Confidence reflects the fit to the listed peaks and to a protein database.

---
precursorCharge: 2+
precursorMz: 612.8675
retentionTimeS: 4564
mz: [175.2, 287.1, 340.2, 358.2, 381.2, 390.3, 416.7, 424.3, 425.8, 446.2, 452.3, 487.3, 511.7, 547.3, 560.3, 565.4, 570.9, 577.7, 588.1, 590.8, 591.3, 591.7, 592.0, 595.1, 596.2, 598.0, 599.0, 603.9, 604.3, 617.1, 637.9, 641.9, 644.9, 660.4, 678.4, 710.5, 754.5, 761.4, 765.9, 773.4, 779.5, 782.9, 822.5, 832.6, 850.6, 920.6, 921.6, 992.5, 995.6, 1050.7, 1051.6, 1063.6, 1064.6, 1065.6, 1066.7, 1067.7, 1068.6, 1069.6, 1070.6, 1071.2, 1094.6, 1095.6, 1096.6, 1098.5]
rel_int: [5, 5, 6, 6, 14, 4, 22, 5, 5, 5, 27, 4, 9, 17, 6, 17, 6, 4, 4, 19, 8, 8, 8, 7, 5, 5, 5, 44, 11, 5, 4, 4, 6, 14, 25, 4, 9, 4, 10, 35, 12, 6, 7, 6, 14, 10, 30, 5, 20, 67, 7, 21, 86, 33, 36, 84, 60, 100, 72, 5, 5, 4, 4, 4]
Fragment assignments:
y1 175.2
y2-NH3 287.1
y3-NH3 358.2
a1 424.3
y4 446.2
b1 452.3
y5 547.3
b2 565.4
p-H2O(2+) 603.9
y6 660.4
b3 678.4
y7 773.4
b4 779.5
a5 822.5
b5-H2O 832.6
b5 850.6
b6 921.6
b7 1050.7
b7 isotope 1051.6
Hits:
1. [TMTpro]-FLITAAER (0.99)
Molecular formula: C50[13C]7H94N12[15N]2O15
Mass error: +0.5 ppm
Bond coverage: 7 of 7
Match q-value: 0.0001
Species: Streptomyces formicae
Measured neutral mass: 1223.720 Da
Order not fixed by the main ion series: none

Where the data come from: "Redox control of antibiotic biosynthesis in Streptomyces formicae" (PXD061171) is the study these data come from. Species: Streptomyces formicae. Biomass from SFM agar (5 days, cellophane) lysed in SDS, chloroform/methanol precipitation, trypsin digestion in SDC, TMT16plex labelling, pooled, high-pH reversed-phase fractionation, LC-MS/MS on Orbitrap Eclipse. Sample conditions: material: whole-cell biomass; medium: SFM agar; time: 5 days growth. Digestion was done with trypsin. Acquisition details: instrument Orbitrap Eclipse, fragmentation CID. Fragment m/z values are accurate only to about 0.5.